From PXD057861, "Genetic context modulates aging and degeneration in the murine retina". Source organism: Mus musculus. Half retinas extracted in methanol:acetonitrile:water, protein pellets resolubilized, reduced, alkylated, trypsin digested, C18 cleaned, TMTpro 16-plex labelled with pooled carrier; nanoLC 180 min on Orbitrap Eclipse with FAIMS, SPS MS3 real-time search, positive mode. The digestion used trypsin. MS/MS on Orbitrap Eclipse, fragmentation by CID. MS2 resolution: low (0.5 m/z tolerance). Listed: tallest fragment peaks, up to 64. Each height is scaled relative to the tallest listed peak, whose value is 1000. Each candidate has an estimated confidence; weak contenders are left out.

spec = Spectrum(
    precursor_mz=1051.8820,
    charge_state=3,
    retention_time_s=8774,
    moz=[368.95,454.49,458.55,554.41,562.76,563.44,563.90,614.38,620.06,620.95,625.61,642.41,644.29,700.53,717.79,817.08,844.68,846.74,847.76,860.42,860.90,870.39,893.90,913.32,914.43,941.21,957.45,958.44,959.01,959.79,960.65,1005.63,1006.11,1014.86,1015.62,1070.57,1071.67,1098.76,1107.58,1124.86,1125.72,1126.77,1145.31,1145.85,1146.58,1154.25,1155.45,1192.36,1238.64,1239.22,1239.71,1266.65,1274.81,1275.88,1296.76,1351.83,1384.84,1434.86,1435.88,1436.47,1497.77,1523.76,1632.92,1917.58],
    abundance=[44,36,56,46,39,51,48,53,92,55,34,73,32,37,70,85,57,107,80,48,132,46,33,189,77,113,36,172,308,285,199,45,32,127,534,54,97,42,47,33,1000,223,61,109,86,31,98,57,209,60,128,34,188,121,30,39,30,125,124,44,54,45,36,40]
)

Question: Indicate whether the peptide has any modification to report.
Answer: Yes, report a TMTpro tag on the N-terminus, carbamidomethylation on C9 and a TMTpro tag on K22.

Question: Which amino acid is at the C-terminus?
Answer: Lysine [K].

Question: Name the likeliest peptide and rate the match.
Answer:
  [TMTpro]-IEDALLWEC[Carbamidomethyl]PVGDILPDPSDYK[TMTpro], probability 0.99

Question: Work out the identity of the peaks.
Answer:
  563.44 y7++
  614.38 y2
  620.06 y8++
  844.68 b12++
  846.74 b5
  860.90 y13++
  913.32 y5
  914.43 y5 isotope
  958.44 b14++
  1006.11 b15-H2O++
  1014.86 b15++
  1107.58 y7-H2O
  1125.72 y7
  1126.77 y7 isotope
  1145.85 b7
  1238.64 y8
  1274.81 b8
  1275.88 b8 isotope
  1351.83 y9
  1434.86 b9
  1435.88 b9 isotope
  1523.76 y11

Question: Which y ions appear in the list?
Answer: y2, y5, y7, y8, y9, y11 and y13.

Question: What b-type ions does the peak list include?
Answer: b5, b7, b8, b9, b12, b14 and b15.

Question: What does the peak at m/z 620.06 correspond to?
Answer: The peak at m/z 620.06 is y8++: the last 8 residues (LPDPSDYK), charge 2+.

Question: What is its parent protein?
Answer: DDB1- and CUL4-associated factor 17 (Dcaf17, Q3TUL7), residues 97 to 118 (not unique: other genes encoding it, 1).